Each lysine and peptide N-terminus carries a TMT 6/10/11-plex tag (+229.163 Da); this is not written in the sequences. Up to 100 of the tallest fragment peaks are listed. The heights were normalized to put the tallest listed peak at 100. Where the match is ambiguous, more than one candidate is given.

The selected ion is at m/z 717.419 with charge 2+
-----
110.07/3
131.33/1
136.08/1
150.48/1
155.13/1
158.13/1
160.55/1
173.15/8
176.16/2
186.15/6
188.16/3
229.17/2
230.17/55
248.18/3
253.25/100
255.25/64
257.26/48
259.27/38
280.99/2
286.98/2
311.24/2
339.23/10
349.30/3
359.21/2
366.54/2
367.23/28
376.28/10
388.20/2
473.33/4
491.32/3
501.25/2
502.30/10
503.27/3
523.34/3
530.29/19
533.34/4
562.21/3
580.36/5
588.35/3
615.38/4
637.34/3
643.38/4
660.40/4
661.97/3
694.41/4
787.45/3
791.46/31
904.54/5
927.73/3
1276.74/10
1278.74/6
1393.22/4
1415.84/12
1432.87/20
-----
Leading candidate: HYLPNGFK
Assignment confidence: firm
Not ruled out: nothing close
Mods: only the fixed ones
Matched intensity: 34%
Neutral mass: 1432.823 Da
What each peak is: imm H 110.07; imm Y 136.08; tag ion 230.17; a1 339.23; b1 367.23; y1 376.28; a2 502.30; y2 523.34; b2 530.29; y3 580.36; a3 615.38; b3 643.38; y4 694.41; y5 791.46; y6 904.54

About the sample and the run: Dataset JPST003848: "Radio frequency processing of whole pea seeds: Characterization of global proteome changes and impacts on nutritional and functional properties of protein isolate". The sample originates from Lathyrus oleraceus subsp. oleraceus. Sample conditions: material: seed protein isolate. Proteins were cut into peptides with trypsin. Source instrument: Q Exactive.